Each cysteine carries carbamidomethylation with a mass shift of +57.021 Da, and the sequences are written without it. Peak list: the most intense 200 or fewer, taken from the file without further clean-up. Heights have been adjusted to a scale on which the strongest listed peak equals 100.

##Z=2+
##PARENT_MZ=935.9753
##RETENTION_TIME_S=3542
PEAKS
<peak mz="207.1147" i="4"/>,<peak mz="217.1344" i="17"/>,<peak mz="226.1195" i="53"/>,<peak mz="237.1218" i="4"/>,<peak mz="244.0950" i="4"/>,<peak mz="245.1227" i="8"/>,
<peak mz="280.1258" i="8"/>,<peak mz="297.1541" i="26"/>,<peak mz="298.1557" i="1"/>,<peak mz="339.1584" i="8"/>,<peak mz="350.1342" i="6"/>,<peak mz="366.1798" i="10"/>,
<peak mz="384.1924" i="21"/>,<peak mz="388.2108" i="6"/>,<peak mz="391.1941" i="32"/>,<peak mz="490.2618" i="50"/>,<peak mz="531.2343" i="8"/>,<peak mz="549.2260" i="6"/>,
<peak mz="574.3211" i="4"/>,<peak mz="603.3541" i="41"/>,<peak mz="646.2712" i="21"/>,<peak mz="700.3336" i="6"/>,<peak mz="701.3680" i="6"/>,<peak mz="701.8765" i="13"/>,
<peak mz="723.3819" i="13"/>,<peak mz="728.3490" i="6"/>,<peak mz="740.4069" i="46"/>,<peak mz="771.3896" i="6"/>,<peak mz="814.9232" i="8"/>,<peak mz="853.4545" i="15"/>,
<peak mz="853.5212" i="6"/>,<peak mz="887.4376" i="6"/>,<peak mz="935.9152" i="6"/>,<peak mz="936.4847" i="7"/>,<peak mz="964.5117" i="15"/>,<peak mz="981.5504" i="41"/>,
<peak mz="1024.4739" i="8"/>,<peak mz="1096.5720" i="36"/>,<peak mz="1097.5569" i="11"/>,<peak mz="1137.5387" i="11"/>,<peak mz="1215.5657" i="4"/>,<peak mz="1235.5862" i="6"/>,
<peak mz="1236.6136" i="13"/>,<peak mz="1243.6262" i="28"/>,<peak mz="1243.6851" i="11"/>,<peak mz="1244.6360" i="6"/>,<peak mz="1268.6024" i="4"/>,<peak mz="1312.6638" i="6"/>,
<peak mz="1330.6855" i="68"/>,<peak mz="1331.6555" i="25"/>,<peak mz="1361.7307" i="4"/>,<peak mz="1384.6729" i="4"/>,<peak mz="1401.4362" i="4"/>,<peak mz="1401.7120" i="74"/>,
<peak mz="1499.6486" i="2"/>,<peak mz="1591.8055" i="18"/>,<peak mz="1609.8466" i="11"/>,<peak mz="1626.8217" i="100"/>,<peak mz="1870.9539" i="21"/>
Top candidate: IMPQASFDQLHIVSER (near certain, 99%)
Modified residues: none; Calculated monoisotopic mass: 1869.9407 Da; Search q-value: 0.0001; Order not fixed by the main ion series: I1-M2, P3-Q4, Q9-L10, S14-R16
Peak annotations: a(2) = 217.1344 | int. PQ = 226.1195 | int. DQ = 244.0950 | int. PQA = 297.1541 | int. PQA+i = 298.1557 | int. SFD = 350.1342 | y(3) = 391.1941 | y(4) = 490.2618 | y(5) = 603.3541 | y(12)(2+) = 701.3680 | y(6)-NH3 = 723.3819 | y(6) = 740.4069 | y(8)-NH3 = 964.5117 | y(8) = 981.5504 | y(9) = 1096.5720 | y(10) = 1243.6262 | y(10)+i = 1244.6360 | b(11) = 1268.6024 | y(11)-H2O = 1312.6638 | y(11) = 1330.6855 | y(12)-NH3 = 1384.6729 | y(12) = 1401.7120 | y(14) = 1626.8217 | precursor = 1870.9539

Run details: Sample organism: Oncorhynchus mykiss. Experimental condition: material: posterior intestinal mucosa; treatment: mock exposure (sterile tryptic soya broth); time: 3 days post exposure; extract: FASP tryptic digest. Protein digestion was performed with trypsin. The instrument used was TripleTOF 5600.